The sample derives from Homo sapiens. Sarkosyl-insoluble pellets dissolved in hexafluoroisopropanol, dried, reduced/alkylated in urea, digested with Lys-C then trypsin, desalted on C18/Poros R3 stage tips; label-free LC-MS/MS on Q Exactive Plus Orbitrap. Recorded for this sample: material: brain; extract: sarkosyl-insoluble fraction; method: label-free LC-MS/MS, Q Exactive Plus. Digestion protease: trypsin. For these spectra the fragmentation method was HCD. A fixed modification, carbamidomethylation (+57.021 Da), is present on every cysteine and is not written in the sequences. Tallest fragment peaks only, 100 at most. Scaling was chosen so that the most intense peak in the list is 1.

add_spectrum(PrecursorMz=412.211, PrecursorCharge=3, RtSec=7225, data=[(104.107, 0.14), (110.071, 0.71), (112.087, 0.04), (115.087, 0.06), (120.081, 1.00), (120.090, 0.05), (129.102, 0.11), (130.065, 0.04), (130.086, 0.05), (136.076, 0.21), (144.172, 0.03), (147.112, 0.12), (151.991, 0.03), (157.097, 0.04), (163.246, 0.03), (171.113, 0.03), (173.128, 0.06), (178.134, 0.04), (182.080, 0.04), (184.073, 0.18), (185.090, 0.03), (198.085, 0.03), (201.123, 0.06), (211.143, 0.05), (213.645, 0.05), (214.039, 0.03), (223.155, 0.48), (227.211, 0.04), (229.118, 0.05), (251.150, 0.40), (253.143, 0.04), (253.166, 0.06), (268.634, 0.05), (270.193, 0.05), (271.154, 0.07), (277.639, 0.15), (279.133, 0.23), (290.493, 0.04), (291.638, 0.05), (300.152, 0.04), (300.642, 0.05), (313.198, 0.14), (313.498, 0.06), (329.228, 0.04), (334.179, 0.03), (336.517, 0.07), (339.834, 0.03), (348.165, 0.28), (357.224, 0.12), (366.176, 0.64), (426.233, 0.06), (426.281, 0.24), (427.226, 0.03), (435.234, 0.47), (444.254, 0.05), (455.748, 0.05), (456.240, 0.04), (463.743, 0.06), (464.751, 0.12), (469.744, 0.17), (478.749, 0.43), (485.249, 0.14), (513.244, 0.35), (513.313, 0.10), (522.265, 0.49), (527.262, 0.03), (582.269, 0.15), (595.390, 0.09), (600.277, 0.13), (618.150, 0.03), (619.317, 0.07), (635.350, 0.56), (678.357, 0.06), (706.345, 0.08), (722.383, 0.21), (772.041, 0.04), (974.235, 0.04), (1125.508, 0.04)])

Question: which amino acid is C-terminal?
The residue is tyrosine (Y).

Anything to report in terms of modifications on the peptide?
Negative.

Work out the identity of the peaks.
182.080 (y1+) | 279.133 (y2+) | 522.265 (y4+) | 635.350 (y5+) | 722.383 (y6+) | 251.150 (b2+) | 366.176 (b3+) | 513.244 (b4+) | 600.277 (b5+) | 300.642 (b5++) | 435.234 (b7++) | 478.749 (b8++) | 348.165 (b3-H2O+) | 582.269 (b5-H2O+) | 291.638 (b5-H2O++) | 426.233 (b7-H2O++) | 469.744 (b8-H2O++) | 223.155 (a2+) | 485.249 (a4+) | 157.097 (internal SP-CO) | 173.128 (internal SL-CO) | 185.090 (internal SP) | 201.123 (internal SL) | 229.118 (internal ID) | 270.193 (internal LR) | 357.224 (internal SLR) | 444.254 (internal SLRS) | 110.071 (H immonium) | 112.087 (R-NH3 immonium) | 120.081 (F immonium) | 136.076 (Y immonium)

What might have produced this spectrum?
HIDFSLRSPY (very high, 99%)

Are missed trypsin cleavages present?
1 missed: after R7.